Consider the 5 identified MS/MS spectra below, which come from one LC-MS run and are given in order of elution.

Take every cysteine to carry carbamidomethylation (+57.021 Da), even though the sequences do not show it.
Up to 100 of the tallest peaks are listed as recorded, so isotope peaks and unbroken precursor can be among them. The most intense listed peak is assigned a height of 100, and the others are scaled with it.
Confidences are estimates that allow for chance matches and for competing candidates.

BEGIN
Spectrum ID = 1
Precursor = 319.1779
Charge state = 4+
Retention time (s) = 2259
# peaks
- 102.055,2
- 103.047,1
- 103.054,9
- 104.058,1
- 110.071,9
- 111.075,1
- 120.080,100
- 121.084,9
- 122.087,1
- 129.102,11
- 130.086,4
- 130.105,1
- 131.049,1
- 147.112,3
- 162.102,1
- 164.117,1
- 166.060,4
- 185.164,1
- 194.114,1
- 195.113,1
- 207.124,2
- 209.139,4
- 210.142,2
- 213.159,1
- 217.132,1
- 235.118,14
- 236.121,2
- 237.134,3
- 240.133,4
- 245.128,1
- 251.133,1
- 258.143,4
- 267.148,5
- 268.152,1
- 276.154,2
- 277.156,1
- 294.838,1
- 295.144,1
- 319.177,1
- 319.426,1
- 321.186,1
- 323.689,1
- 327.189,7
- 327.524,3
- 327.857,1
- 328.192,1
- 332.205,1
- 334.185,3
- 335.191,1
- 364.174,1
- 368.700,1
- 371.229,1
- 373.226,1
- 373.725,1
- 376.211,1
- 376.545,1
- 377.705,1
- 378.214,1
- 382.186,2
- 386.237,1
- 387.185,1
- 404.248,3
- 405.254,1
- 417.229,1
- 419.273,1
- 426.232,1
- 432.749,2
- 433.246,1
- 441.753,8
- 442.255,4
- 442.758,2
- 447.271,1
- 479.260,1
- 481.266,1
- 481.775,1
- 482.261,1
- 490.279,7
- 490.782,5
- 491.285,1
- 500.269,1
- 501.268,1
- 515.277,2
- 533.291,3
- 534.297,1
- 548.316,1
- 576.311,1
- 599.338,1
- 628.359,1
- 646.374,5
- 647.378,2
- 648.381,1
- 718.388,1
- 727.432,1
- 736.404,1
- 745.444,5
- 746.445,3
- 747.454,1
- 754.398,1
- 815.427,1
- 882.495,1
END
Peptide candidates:
#1 FFPHVLEKEK (near certain)
Marked peaks: [(102.06, "immonium E"), (110.07, "immonium H"), (111.08, "immonium H M+1"), (120.08, "immonium F"), (121.08, "immonium F M+1"), (122.09, "immonium F M+2"), (129.10, "y1-H2O+"), (130.09, "y1-NH3+"), (130.11, "y1-H2O+ M+1"), (147.11, "y1+"), (185.16, "internal VL-CO"), (194.11, "y3-NH3++"), (207.12, "internal PH-CO"), (209.14, "internal HV-CO"), (213.16, "internal VL"), (217.13, "internal FP-CO"), (235.12, "internal PH"), (236.12, "internal PH M+1"), (237.13, "internal HV"), (245.13, "internal FP"), (258.14, "y2-H2O+"), (267.15, "y4++"), (276.15, "y2+"), (277.16, "y2+ M+1"), (294.84, "y7+++"), (295.14, "b2+"), (319.18, "precursor++++"), (323.69, "y5++"), (327.19, "y8+++"), (327.52, "y8+++ M+1"), (327.86, "y8+++ M+2"), (328.19, "y8+++ M+3"), (334.19, "internal PHV"), (335.19, "internal PHV M+1"), (371.23, "internal LEK"), (373.23, "y6++"), (373.73, "y6++ M+1"), (376.21, "y9+++"), (376.55, "y9+++ M+1"), (382.19, "internal FPH"), (386.24, "y3-H2O+"), (387.19, "internal EKE"), (404.25, "y3+"), (405.25, "y3+ M+1"), (432.75, "y7-H2O++"), (441.75, "y7++"), (442.26, "y7++ M+1"), (442.76, "y7++ M+2"), (447.27, "internal PHVL"), (479.26, "internal HVLE"), (490.28, "y8++"), (490.78, "y8++ M+1"), (491.29, "y8++ M+2"), (500.27, "internal LEKE"), (501.27, "internal LEKE M+1"), (515.28, "y4-H2O+"), (533.29, "y4+"), (534.30, "y4+ M+1"), (576.31, "internal PHVLE"), (628.36, "y5-H2O+"), (646.37, "y5+"), (647.38, "y5+ M+1"), (648.38, "y5+ M+2"), (727.43, "y6-H2O+"), (745.44, "y6+"), (746.45, "y6+ M+1"), (747.45, "y6+ M+2"), (882.50, "y7+")]

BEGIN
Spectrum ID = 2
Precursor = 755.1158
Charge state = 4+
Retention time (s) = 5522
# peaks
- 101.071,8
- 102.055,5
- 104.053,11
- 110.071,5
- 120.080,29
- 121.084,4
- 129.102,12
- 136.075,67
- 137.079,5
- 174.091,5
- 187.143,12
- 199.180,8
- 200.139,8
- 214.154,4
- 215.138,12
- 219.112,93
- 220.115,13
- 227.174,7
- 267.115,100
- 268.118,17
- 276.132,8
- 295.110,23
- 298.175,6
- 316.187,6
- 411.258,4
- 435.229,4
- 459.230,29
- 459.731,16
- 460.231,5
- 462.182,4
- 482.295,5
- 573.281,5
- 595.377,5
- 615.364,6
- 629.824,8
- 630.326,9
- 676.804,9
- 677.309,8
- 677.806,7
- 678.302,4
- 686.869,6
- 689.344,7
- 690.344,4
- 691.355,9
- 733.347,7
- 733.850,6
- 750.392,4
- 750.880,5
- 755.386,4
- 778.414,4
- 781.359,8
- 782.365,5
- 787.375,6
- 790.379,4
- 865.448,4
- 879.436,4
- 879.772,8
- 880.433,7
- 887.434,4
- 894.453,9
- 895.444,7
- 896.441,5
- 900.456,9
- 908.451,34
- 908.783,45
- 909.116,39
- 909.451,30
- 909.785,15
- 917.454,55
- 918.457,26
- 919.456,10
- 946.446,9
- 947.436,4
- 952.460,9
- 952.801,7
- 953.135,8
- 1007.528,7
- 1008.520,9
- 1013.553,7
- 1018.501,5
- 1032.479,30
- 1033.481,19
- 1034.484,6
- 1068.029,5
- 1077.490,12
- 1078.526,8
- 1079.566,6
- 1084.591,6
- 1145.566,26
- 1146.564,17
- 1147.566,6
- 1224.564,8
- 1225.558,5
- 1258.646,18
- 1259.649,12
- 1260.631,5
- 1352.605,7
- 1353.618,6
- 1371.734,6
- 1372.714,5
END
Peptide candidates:
#1 YMSSTDAKVEQMFQILLDPEEKGTEK (near certain)
Marked peaks: [(101.07, "immonium Q"), (102.06, "immonium E"), (104.05, "immonium M"), (120.08, "immonium F"), (121.08, "immonium F M+1"), (129.10, "y1-H2O+"), (136.08, "immonium Y"), (137.08, "immonium Y M+1"), (199.18, "internal IL-CO"), (200.14, "internal AK"), (227.17, "internal IL"), (267.12, "a2+"), (268.12, "a2+ M+1"), (276.13, "internal FQ"), (295.11, "b2+"), (459.23, "y8++"), (459.73, "y8++ M+1"), (460.23, "y8++ M+2"), (573.28, "y10++"), (629.82, "y11++"), (630.33, "y11++ M+1"), (691.36, "y6+"), (750.39, "y13++"), (778.41, "y20+++"), (879.44, "y23+++"), (879.77, "y23+++ M+1"), (908.45, "y24+++"), (908.78, "y24+++ M+1"), (909.12, "y24+++ M+2"), (909.45, "y24+++ M+3"), (917.45, "y8+"), (918.46, "y8+ M+1"), (919.46, "y8+ M+2"), (1032.48, "y9+"), (1033.48, "y9+ M+1"), (1034.48, "y9+ M+2"), (1145.57, "y10+"), (1146.56, "y10+ M+1"), (1147.57, "y10+ M+2"), (1258.65, "y11+"), (1259.65, "y11+ M+1"), (1371.73, "y12+")]

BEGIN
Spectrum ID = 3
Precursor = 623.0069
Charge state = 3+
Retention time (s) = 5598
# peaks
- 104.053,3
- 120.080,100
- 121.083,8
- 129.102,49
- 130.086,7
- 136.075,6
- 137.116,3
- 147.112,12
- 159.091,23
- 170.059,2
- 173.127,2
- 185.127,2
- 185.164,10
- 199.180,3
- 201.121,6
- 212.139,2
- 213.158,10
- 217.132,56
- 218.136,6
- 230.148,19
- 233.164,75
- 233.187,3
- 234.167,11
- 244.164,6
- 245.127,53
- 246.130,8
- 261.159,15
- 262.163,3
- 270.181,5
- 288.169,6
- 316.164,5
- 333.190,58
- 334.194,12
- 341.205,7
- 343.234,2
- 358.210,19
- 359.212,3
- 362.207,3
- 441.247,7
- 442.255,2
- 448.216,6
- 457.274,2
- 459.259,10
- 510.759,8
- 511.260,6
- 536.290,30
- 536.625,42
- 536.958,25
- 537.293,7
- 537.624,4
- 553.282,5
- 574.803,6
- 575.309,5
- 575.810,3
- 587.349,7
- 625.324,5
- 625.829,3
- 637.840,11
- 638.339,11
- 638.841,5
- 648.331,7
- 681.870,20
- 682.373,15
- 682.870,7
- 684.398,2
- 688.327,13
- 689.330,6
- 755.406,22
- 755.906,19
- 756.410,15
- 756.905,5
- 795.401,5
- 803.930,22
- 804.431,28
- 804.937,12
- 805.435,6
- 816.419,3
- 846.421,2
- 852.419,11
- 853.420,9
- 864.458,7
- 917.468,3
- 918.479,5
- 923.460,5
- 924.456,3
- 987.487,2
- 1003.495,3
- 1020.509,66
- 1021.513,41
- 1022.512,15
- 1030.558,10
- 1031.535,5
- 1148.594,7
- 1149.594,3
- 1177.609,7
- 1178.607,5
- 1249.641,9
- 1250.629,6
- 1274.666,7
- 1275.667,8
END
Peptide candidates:
#1 FLPFLTKPAGFSLDWK (near certain)
Marked peaks: [(120.08, "immonium F"), (121.08, "immonium F M+1"), (129.10, "y1-H2O+"), (130.09, "y1-NH3+"), (147.11, "y1+"), (159.09, "immonium W"), (173.13, "internal SL-CO"), (201.12, "internal SL"), (212.14, "internal TK-H2O"), (217.13, "internal PF-CO"), (218.14, "internal PF-CO M+1"), (230.15, "internal TK"), (233.16, "a2+"), (234.17, "a2+ M+1"), (245.13, "internal PF"), (246.13, "internal PF M+1"), (261.16, "b2+"), (262.16, "b2+ M+1"), (316.16, "y2-NH3+"), (333.19, "y2+"), (334.19, "y2+ M+1"), (343.23, "internal LTK"), (358.21, "b3+"), (359.21, "b3+ M+1"), (362.21, "internal FLT"), (448.22, "y3+"), (459.26, "internal PFLT"), (510.76, "y9++"), (511.26, "y9++ M+1"), (536.29, "y14+++"), (536.63, "y14+++ M+1"), (536.96, "y14+++ M+2"), (537.29, "y14+++ M+3"), (574.80, "y10++"), (575.31, "y10++ M+1"), (575.81, "y10++ M+2"), (587.35, "internal PFLTK"), (625.32, "y11++"), (625.83, "y11++ M+1"), (648.33, "y5+"), (681.87, "y12++"), (682.37, "y12++ M+1"), (682.87, "y12++ M+2"), (755.41, "y13++"), (755.91, "y13++ M+1"), (756.41, "y13++ M+2"), (756.91, "y13++ M+3"), (795.40, "y6+"), (803.93, "y14++"), (804.43, "y14++ M+1"), (804.94, "y14++ M+2"), (805.44, "y14++ M+3"), (852.42, "y7+"), (853.42, "y7+ M+1"), (923.46, "y8+"), (924.46, "y8+ M+1"), (1020.51, "y9+"), (1021.51, "y9+ M+1"), (1022.51, "y9+ M+2"), (1148.59, "y10+"), (1149.59, "y10+ M+1"), (1249.64, "y11+")]

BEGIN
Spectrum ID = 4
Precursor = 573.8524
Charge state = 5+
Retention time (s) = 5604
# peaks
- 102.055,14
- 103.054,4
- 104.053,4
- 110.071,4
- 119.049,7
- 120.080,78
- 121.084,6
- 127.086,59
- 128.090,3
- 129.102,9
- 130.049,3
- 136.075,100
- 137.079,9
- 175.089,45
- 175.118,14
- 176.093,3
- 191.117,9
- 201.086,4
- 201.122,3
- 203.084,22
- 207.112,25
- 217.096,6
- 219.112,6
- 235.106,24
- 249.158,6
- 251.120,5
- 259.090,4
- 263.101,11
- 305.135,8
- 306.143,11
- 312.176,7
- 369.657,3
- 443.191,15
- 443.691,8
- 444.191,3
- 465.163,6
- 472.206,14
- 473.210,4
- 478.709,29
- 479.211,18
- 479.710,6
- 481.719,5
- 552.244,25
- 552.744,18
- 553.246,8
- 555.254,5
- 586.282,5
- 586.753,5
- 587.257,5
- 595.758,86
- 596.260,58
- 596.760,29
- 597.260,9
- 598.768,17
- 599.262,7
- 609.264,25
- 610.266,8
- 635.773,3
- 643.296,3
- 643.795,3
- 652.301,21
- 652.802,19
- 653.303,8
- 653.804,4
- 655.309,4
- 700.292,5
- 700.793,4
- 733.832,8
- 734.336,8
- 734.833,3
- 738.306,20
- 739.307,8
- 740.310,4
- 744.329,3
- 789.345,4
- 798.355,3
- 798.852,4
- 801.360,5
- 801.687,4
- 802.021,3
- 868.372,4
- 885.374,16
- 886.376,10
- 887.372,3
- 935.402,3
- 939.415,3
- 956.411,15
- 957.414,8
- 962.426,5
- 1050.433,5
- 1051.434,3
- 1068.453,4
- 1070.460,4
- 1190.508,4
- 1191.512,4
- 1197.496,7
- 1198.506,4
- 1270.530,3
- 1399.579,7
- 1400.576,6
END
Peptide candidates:
#1 AMFDSDFKQAEEYLSFAFEHCHR (near certain)
Marked peaks: [(102.06, "immonium E"), (104.05, "immonium M"), (110.07, "immonium H"), (120.08, "immonium F"), (121.08, "immonium F M+1"), (136.08, "immonium Y"), (137.08, "immonium Y M+1"), (175.09, "a2+"), (175.12, "y1+"), (176.09, "a2+ M+1"), (191.12, "internal FA-CO"), (201.09, "internal AE"), (201.12, "internal LS"), (203.08, "b2+"), (207.11, "internal SF-CO"), (217.10, "internal SF-H2O"), (219.11, "internal FA"), (235.11, "internal SF"), (259.09, "internal EE"), (263.10, "internal FD"), (305.14, "y4++"), (306.14, "internal SFA"), (312.18, "y2+"), (369.66, "y5++"), (443.19, "y6++"), (443.69, "y6++ M+1"), (444.19, "y6++ M+2"), (472.21, "y3+"), (473.21, "y3+ M+1"), (478.71, "y7++"), (479.21, "y7++ M+1"), (479.71, "y7++ M+2"), (552.24, "y8++"), (552.74, "y8++ M+1"), (553.25, "y8++ M+2"), (586.75, "y9-H2O++"), (587.26, "y9-H2O++ M+1"), (595.76, "y9++"), (596.26, "y9++ M+1"), (596.76, "y9++ M+2"), (597.26, "y9++ M+3"), (599.26, "y14+++"), (609.26, "y4+"), (610.27, "y4+ M+1"), (635.77, "b11++"), (643.30, "y10-H2O++"), (643.80, "y10-H2O++ M+1"), (652.30, "y10++"), (652.80, "y10++ M+1"), (653.30, "y10++ M+2"), (653.80, "y10++ M+3"), (700.29, "b12++"), (700.79, "b12++ M+1"), (733.83, "y11++"), (734.34, "y11++ M+1"), (734.83, "y11++ M+2"), (738.31, "y5+"), (739.31, "y5+ M+1"), (740.31, "y5+ M+2"), (789.35, "y12-H2O++"), (798.36, "y12++"), (798.85, "y12++ M+1"), (885.37, "y6+"), (886.38, "y6+ M+1"), (887.37, "y6+ M+2"), (956.41, "y7+"), (957.41, "y7+ M+1"), (962.43, "y15++"), (1070.46, "b9+"), (1190.51, "y9+"), (1191.51, "y9+ M+1"), (1270.53, "b11+"), (1399.58, "b12+"), (1400.58, "b12+ M+1")]

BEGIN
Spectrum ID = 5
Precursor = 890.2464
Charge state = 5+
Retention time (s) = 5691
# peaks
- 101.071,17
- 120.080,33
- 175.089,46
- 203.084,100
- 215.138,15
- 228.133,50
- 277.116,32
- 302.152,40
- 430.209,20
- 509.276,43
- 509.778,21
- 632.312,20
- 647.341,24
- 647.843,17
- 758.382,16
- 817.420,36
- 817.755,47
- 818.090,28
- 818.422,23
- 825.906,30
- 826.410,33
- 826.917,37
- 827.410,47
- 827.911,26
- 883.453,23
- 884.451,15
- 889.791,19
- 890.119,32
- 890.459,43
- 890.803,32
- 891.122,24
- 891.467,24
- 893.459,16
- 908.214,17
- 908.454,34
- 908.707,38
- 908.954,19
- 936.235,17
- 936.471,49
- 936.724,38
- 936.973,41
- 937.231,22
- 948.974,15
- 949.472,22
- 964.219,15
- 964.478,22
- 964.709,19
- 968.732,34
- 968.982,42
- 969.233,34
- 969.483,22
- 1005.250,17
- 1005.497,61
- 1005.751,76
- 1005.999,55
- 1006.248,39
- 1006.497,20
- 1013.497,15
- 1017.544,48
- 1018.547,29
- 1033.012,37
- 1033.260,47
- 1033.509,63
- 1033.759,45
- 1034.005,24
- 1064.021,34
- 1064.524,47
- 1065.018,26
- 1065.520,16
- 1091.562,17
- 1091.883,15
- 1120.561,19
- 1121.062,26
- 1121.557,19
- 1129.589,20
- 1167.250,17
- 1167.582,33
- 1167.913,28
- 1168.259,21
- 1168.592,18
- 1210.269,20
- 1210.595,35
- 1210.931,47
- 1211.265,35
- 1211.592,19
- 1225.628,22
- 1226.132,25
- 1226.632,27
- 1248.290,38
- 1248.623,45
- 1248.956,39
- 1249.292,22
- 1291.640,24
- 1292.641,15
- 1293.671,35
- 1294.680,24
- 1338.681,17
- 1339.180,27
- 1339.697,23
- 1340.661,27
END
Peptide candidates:
#1 MAVQFELEDLNLRPDPEPLLTEMIHEAAYRENTVGLHR (very likely)
Marked peaks: [(101.07, "immonium Q"), (120.08, "immonium F"), (175.09, "a2+"), (203.08, "b2+"), (302.15, "b3+"), (430.21, "b4+"), (758.38, "y13++"), (817.42, "y21+++"), (817.76, "y21+++ M+1"), (818.09, "y21+++ M+2"), (818.42, "y21+++ M+3"), (826.92, "y14++"), (883.45, "y15++"), (908.45, "y8-NH3+"), (948.97, "y16++"), (949.47, "y16++ M+1"), (1013.50, "y17++"), (1064.02, "y18++"), (1064.52, "y18++ M+1"), (1065.02, "y18++ M+2"), (1065.52, "y18++ M+3"), (1120.56, "y19++"), (1121.06, "y19++ M+1"), (1121.56, "y19++ M+2"), (1167.25, "y30+++"), (1167.58, "y30+++ M+1"), (1167.91, "y30+++ M+2"), (1210.27, "y31+++"), (1210.60, "y31+++ M+1"), (1210.93, "y31+++ M+2"), (1211.27, "y31+++ M+3"), (1225.63, "y21++"), (1226.13, "y21++ M+1"), (1226.63, "y21++ M+2"), (1338.68, "y23++"), (1339.18, "y23++ M+1")]

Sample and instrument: Taxon: Homo sapiens. Conditions of this sample: extract: whole proteome; method: triplex SILAC (light/medium/heavy), basic reversed-phase fractionation, Q Exactive; silac mix: light lenalidomide 1 uM, medium lenalidomide 10 uM, heavy DMSO; fraction: 17. The peptides come from proteins digested with trypsin. Fragmentation was done with HCD.